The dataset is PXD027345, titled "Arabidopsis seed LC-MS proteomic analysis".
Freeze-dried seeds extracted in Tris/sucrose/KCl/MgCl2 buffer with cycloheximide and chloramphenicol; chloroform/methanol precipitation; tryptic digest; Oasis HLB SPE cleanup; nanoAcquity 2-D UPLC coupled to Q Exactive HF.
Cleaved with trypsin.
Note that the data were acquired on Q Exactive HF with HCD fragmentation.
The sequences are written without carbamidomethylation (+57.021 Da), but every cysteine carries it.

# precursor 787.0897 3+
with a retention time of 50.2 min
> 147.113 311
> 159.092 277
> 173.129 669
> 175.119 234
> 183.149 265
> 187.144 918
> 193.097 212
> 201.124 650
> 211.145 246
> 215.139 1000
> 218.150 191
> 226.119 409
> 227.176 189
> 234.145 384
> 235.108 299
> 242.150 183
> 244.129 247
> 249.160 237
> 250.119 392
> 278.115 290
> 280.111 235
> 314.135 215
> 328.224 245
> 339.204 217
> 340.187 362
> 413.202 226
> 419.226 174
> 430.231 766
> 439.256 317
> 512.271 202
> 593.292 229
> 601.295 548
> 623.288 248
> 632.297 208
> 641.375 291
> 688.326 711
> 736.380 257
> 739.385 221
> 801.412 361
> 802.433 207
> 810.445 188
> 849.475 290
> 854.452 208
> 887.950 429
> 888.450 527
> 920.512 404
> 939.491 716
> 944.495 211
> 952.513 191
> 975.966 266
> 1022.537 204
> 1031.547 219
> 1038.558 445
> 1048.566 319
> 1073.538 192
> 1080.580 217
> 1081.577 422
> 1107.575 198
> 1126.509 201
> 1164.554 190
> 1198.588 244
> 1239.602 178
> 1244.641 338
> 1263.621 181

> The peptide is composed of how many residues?
The peptide is 21 residues long.

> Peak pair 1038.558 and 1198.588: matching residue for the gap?
The gap equals 160.030 and corresponds to cysteine (C) with carbamidomethylation, which has a residue mass of 160.031.

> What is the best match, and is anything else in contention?
- TVPRADVAEVCIQALLFEEAK 0.90

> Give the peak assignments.
y1 (147.113), y2 (218.150), y6 (736.380), y7 (849.475), y8 (920.512), y9 (1048.566), y18^2+ (1031.547), b2 (201.124), b8 (810.445), b9 (939.491), b10 (1038.558), b11 (1198.588), y18-18^2+ (1022.537), a2 (173.129)

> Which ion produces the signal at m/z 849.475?
That peak, m/z 849.475, is y7: the last 7 residues (LLFEEAK), charge 1+.

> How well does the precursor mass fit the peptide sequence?
+9.3 ppm, based on a calculated m/z of 787.0824.

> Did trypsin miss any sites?
1 skipped, after R4.